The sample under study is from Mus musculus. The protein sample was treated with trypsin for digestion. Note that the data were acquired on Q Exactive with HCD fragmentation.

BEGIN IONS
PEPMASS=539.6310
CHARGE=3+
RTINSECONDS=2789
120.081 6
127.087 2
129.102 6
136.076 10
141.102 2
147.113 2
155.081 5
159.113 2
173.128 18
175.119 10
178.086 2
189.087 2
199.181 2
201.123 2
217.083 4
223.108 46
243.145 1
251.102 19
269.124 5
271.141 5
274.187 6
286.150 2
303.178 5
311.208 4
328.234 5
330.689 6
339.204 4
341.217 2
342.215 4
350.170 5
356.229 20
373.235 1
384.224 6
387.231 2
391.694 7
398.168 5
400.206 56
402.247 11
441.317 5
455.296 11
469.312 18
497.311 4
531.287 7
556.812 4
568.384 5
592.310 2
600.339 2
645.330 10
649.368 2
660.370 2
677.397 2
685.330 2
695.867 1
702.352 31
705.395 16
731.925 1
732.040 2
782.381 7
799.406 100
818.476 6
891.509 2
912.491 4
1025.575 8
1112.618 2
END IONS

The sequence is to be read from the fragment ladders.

The uncharged mass of the precursor at m/z 539.6310 (3+) is 1615.871 Da.

y series, read from the C-terminus, beginning at water plus a proton (19.018):
y1 175.119: +156.101 = R
y2 303.178: +128.059 = Q
y3 402.247: +99.069 = V
y4 531.287: +129.040 = E
y5 645.330: +114.043 = N
y6 702.352: +57.022 = G
y7 799.406: +97.054 = P
y8 912.491: +113.085 = L/I
y9 1025.575: +113.084 = L/I
Whole peptide (MH+) minus the last y ion: 591.30 = an unassigned stretch

b series, N-terminal end first, starting from the mass of a proton (1.007):
b2 251.102: +250.095 = perhaps S + Y (order unknown)
b3 350.170: +99.068 = V
b ion 592.310: +242.140 = perhaps E + L/I, or K + N (order unknown)
b ion 705.395: +113.085 = L/I
b ion 818.476: +113.081 = L/I

What the steps support is [250.095 Da]V[242.140 Da]LLPGNEVQR; they leave the rest open. L stands for leucine or isoleucine, which have the same mass.

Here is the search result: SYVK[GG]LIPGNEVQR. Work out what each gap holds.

250.095 Da is SY, whose residues add up to 250.095.
242.140 Da is K[GG], whose residues add up to 242.138.
The peptide's calculated mass is 1615.868 Da.

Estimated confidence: 99%
Assigned peaks: {"y1 +R": 175.119, "y2 +Q": 303.178, "y3 +V": 402.247, "y4 +E": 531.287, "y5 +N": 645.330, "y6 +G": 702.352, "y7 +P": 799.406, "y7^2+": 400.206, "y8 +I": 912.491, "y9 +L": 1025.575, "b2 +SY": 251.102, "b3 +V": 350.170, "b4 +K[GG]": 592.310, "b5 +L": 705.395, "b6 +I": 818.476, "y2-NH3": 286.150, "y6-NH3": 685.330, "y7-NH3": 782.381, "y7-NH3^2+": 391.694, "a2": 223.108, "a5": 677.397, "int(PG-CO)": 127.087, "int(PG)": 155.081, "int(PGN)": 269.124, "int(K[GG]L-CO)": 328.234, "int(VK[GG])": 342.215, "int(K[GG]L)": 356.229, "int(PGNE)": 398.168, "int(VK[GG]L)": 455.296, "int(K[GG]LI)": 469.312, "int(VK[GG]LI)": 568.384, "imm Y": 136.076}